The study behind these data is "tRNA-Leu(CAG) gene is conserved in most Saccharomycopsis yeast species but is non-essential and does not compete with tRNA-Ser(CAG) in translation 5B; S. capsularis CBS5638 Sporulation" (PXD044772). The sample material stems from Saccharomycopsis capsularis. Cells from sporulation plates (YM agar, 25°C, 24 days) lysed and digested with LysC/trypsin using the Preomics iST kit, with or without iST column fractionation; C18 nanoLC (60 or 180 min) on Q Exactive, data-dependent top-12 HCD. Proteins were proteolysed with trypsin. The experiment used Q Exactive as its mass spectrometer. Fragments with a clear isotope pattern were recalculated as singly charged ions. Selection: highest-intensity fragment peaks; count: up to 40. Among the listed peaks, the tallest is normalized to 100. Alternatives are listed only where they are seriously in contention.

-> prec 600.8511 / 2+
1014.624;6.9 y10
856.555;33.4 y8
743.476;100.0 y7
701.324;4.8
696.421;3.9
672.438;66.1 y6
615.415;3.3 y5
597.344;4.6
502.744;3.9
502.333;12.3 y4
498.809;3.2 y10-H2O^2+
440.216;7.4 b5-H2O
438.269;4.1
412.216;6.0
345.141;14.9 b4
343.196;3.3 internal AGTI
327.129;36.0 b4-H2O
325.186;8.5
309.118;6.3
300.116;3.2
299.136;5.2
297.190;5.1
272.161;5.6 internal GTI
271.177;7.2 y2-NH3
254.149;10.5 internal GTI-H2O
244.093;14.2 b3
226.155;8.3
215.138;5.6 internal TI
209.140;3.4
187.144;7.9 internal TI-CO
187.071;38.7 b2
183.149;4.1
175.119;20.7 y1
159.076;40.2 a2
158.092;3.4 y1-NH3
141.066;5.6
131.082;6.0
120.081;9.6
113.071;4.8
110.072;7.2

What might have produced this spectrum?
DAGTIAGLTILR 0.99

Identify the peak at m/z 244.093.
The peak at m/z 244.093 is b3: the first 3 residues (DAG), charge 1+.